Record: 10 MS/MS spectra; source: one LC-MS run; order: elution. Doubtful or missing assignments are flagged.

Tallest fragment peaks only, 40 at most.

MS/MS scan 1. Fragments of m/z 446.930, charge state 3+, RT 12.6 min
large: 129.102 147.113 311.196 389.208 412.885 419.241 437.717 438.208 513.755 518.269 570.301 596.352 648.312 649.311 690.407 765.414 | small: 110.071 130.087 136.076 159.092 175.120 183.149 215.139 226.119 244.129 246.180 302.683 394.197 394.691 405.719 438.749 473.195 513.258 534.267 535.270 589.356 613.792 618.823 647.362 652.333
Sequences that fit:
* HLKNGVTTIEVK (confidence 90%)
Formula: C59H103N17O18
Protein match: Imidazolonepropionase (Celly_0854, F0RCZ9)
Organism: Cellulophaga lytica
Order not shown by the fragments: H1-V6, T8-E10
Labelled peaks:
147.113 → y1
246.180 → y2
589.356 → y5
690.407 → y6
129.102 → y1-H2O
130.087 → y1-NH3
110.071 → imm H
Probably co-isolated: DKNDPFR (2+, m/z 446.22): y1 175.120, b2 244.129, y3 419.241, b4 473.195, y4 534.267, y5 648.312

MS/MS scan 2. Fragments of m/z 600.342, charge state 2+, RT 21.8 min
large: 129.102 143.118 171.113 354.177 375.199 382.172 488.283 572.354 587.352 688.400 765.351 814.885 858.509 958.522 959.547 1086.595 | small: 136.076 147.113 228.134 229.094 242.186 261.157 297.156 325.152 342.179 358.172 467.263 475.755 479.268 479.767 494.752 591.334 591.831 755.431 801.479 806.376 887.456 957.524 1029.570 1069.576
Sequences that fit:
* LGGNGLTVINNK (confidence 99%)
Formula: C51H90N16O17
Protein match: Peptidase S9B dipeptidylpeptidase IV domain protein (Celly_3205, F0REK7)
Organism: Cellulophaga lytica
Order not shown by the fragments: none
Labelled peaks:
147.113 → y1
261.157 → y2
375.199 → y3
488.283 → y4
587.352 → y5
688.400 → y6
801.479 → y7
858.509 → y8
1029.570 → y10
1086.595 → y11
171.113 → b2
228.134 → b3
342.179 → b4
129.102 → y1-H2O
358.172 → y3-NH3
325.152 → b4-NH3
382.172 → b5-NH3
143.118 → a2
591.334 → precursor-H2O++
591.831 → precursor-NH3++
229.094 → int. NN

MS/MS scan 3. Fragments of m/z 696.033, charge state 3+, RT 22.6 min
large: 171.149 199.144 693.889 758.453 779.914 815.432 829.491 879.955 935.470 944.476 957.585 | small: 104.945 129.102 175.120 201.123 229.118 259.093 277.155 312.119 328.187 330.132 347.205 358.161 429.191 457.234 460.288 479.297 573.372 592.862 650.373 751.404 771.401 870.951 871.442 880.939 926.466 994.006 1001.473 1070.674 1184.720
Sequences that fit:
* VVEEAGDSDNLKAGQIITAR (confidence 99%)
Formula: C87H148N26O33
Protein match: DNA-directed RNA polymerase subunit beta' (rpoC, F0RA29)
Organism: Cellulophaga lytica
Order not shown by the fragments: G14-Q15, T18-A19
Labelled peaks:
175.120 → y1
347.205 → y3
460.288 → y4
573.372 → y5
758.453 → y7
829.491 → y8
957.585 → y9
479.297 → y9++
1070.674 → y10
1184.720 → y11
592.862 → y11++
650.373 → y12++
693.889 → y13++
751.404 → y14++
779.914 → y15++
815.432 → y16++
879.955 → y17++
944.476 → y18++
994.006 → y19++
199.144 → b2
328.187 → b3
457.234 → b4
771.401 → y15-NH3++
870.951 → y17-H2O++
871.442 → y17-NH3++
935.470 → y18-H2O++
171.149 → a2
201.123 → int. VE-CO
229.118 → int. VE
259.093 → int. EE
312.119 → int. EEA-H2O
330.132 → int. EEA
358.161 → int. VEE

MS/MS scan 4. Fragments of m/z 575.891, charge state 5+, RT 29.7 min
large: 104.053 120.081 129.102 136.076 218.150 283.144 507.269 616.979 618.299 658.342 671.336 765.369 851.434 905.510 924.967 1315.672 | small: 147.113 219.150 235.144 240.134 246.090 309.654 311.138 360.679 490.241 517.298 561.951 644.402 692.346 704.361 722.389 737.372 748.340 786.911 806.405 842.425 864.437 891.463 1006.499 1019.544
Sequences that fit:
* ARDFQFVYFEEKPSLEDEKAVEAK (confidence 99%)
Formula: C131H195N31O42
Protein match: Periplasmic chaperone PpiD (Celly_0796, F0RCF1)
Organism: Cellulophaga lytica
Order not shown by the fragments: A1-F4, P13-K19, A20-E22
Labelled peaks:
147.113 → y1
218.150 → y2
517.298 → y5
1315.672 → y12
658.342 → y12++
722.389 → y13++
786.911 → y14++
851.434 → y15++
924.967 → y16++
616.979 → y16+++
1006.499 → y17++
671.336 → y17+++
704.361 → y18+++
490.241 → b4
618.299 → b5
309.654 → b5++
765.369 → b6
864.437 → b7
129.102 → y1-H2O
842.425 → y15-H2O++
748.340 → b6-NH3
737.372 → a6
283.144 → int. YF-CO
311.138 → int. YF
120.081 → imm F
136.076 → imm Y

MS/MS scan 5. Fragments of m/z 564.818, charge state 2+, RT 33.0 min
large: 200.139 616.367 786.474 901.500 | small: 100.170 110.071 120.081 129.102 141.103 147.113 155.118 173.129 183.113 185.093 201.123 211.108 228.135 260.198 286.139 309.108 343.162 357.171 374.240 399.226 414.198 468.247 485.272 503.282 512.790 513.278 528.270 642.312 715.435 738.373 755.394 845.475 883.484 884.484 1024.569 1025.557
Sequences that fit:
* NIDAVIENLK (confidence 99%)
Formula: C49H85N13O17
Protein match: Glycosyl transferase family 2 (Celly_0082, F0RFH5)
Organism: Cellulophaga lytica
Order not shown by the fragments: N1-I2
Labelled peaks:
147.113 → y1
260.198 → y2
374.240 → y3
503.282 → y4
616.367 → y5
715.435 → y6
786.474 → y7
901.500 → y8
228.135 → b2
343.162 → b3
414.198 → b4
755.394 → b7
129.102 → y1-H2O
485.272 → y4-H2O
883.484 → y8-H2O
211.108 → b2-NH3
738.373 → b7-NH3
200.139 → a2
286.139 → int. DAV
399.226 → int. IDAV
884.484 → y8-H2O iso1

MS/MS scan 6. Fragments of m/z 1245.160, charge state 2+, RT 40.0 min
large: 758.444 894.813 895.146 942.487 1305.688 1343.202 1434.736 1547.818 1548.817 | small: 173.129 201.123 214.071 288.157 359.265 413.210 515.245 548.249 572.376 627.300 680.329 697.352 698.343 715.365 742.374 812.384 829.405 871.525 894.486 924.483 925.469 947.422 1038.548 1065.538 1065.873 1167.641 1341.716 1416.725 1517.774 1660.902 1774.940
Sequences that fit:
* SVTLENANIIEPC[+71.0371]YIGENVVLK (confidence 90%)
Protein match: Nucleotidyl transferase (Celly_1397, F0RHW0)
Organism: Cellulophaga lytica
Labelled peaks:
359.265 → y3
572.376 → y5
758.444 → y7
871.525 → y8
1305.688 → y11
1434.736 → y12
1547.818 → y13
1660.902 → y14
1774.940 → y15
288.157 → b3
715.365 → b7
829.405 → b8
942.487 → b9
1416.725 → y12-H2O
627.300 → b6-NH3
697.352 → b7-H2O
698.343 → b7-NH3
812.384 → b8-NH3
924.483 → b9-H2O
925.469 → b9-NH3
1038.548 → b10-NH3
173.129 → int. VT-CO
201.123 → int. VT
1548.817 → y13 iso1

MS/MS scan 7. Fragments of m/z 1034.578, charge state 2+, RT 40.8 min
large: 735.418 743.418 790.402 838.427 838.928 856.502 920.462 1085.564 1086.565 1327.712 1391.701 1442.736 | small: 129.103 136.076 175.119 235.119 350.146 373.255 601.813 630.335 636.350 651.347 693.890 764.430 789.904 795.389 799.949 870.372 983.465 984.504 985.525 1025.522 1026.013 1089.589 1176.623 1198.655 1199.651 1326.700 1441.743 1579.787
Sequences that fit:
* LLKELNDADSIGPIMLGLR (confidence 60%)
Labelled peaks:
175.119 → y1
856.502 → y8

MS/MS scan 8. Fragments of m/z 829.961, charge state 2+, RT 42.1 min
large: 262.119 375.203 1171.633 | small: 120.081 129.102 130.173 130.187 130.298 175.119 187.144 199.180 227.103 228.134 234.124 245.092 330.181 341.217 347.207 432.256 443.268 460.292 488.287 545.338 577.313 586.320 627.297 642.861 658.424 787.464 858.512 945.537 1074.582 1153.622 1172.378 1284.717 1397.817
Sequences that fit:
* FNIIPESAELIGTVR (confidence 99%)
Formula: C75H123N19O23
Protein match: Amidohydrolase (Celly_2769, F0RB09)
Organism: Cellulophaga lytica
Order not shown by the fragments: F1-N2, G12-V14
Labelled peaks:
175.119 → y1
432.256 → y4
545.338 → y5
658.424 → y6
787.464 → y7
858.512 → y8
945.537 → y9
1074.582 → y10
1171.633 → y11
586.320 → y11++
1284.717 → y12
642.861 → y12++
262.119 → b2
375.203 → b3
488.287 → b4
1153.622 → y11-H2O
577.313 → y11-H2O++
245.092 → b2-NH3
234.124 → a2
347.207 → a3
460.292 → a4
227.103 → int. PE
228.134 → int. NI
341.217 → int. NII
627.297 → int. PESAEL
120.081 → imm F

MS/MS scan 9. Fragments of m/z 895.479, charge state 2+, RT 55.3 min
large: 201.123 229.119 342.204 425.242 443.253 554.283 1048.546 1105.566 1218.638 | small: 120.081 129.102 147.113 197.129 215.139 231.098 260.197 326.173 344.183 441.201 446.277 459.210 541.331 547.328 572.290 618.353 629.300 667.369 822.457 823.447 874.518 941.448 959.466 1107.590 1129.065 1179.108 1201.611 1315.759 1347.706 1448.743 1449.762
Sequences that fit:
* DLLTELGPEGFATWLK (confidence 90%)
Formula: C84H128N18O25
Protein match: Pyruvate carboxylase (Celly_0558, F0RAK0)
Organism: Cellulophaga lytica
Order not shown by the fragments: D1-L2, P8-E9, G10-F11
Labelled peaks:
147.113 → y1
260.197 → y2
446.277 → y3
547.328 → y4
618.353 → y5
822.457 → y7
1048.546 → y9
1105.566 → y10
1218.638 → y11
1347.706 → y12
1448.743 → y13
229.119 → b2
342.204 → b3
443.253 → b4
572.290 → b5
129.102 → y1-H2O
1201.611 → y11-NH3
425.242 → b4-H2O
554.283 → b5-H2O
667.369 → b6-H2O
201.123 → a2
197.129 → int. LT-H2O
215.139 → int. LT
231.098 → int. TE
326.173 → int. LTE-H2O
344.183 → int. LTE
120.081 → imm F

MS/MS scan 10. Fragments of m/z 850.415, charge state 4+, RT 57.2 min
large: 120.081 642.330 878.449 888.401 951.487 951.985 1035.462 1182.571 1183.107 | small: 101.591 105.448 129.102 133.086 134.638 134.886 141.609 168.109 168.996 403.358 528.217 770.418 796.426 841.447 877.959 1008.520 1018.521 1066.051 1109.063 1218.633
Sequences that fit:
* EDSKEEVAFFSDLFFEM[Oxidation]LSLFTKPFHNK (confidence 90%)
Formula: C159H228N34O47S
Protein match: ABC-1 domain-containing protein (Celly_3162, F0RE24)
Organism: Cellulophaga lytica
Order not shown by the fragments: E1-A8, S11-L13, F15-T22, P24-K28
Labelled peaks:
642.330 → y5
770.418 → y6
877.959 → y14++
951.487 → y15++
1109.063 → y18++
1182.571 → y19++
888.401 → b8
1035.462 → b9
129.102 → y1-H2O
120.081 → imm F
951.985 → y15++ iso1

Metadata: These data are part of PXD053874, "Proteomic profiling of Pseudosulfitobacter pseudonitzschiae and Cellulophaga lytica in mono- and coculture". Species in the dataset: Cellulophaga lytica and Pseudosulfitobacter pseudonitzschiae. Conditions of this sample: material: cells from agar colonies; medium: RMAR agar (1.2% agar). Cleaved with trypsin. Run on Orbitrap Exploris 480, fragmented with HCD.